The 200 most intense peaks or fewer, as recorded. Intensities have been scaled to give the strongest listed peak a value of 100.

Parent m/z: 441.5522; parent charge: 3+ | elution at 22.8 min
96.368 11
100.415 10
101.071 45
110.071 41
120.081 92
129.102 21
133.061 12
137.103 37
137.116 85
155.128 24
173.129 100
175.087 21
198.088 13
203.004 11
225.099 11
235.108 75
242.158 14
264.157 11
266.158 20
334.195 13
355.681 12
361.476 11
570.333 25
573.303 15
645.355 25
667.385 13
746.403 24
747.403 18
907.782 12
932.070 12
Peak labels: 155.128 y1 +K(+8), 242.158 y2 +S, 570.333 y5 +SLQ, 667.385 y6 +P, 334.195 y6 2+, 137.116 y1-H2O, 198.088 b2-H2O, 101.071 a1, 110.071 H immonium
Top candidate: QSHSESPSLQSK(+8) (0.85); something else (0.15)
Chemical formula: C47[13C]6H87N15[15N]2O22 | Monoisotopic mass: 1321.6354 Da | Mass error: -0.4 ppm | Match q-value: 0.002 | Neutral mass: 1321.635 Da | Stretches of unproven order: Q1-S6, S8-Q10

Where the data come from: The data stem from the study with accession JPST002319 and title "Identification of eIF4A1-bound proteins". This one is from Homo sapiens. SILAC labelling (light naive, heavy SBP-eIF4A1); streptavidin pulldown from lysates; pulldowns pooled; LC-MS/MS on Q Exactive. Experimental condition: strain: HEK293; material: cells; extract: streptavidin pulldown; silac mix: light naive cells vs heavy SBP-tagged eIF4A1-expressing cells. The protease used was trypsin. Spectrometer: Q Exactive.